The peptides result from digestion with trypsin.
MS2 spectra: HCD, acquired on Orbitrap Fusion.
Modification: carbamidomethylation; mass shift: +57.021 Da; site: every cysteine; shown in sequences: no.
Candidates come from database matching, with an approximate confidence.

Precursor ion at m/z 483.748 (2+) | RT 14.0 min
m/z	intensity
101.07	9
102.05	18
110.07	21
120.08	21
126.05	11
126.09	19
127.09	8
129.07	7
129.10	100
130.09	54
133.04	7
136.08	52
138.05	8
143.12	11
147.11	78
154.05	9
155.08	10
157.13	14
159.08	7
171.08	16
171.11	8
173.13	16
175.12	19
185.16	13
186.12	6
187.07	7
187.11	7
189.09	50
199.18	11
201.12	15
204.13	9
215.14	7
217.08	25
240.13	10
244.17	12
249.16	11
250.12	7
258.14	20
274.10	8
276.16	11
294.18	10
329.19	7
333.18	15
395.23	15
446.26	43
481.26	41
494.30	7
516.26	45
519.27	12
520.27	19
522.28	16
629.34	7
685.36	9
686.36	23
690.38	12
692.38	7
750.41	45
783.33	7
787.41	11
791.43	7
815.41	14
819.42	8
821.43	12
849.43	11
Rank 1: SEGAQVTFK
Certainty: very strong
Formula: C42H67N11O15
Calculated monoisotopic mass: 965.4818 Da
Matched intensity: 38%
Backbone bonds with an ion: 6 of 8
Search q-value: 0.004
Observed mass: 965.481 Da
Stretches of unproven order: S1-E2, A4-Q5
Fragment annotation:
y1: 147.11
y2: 294.18
y3: 395.23
y4: 494.30
y7: 750.41
b2: 217.08
b3: 274.10
y1-H2O: 129.10
y1-NH3: 130.09
a2: 189.09
imm. Q: 101.07
imm. E: 102.05
imm. F: 120.08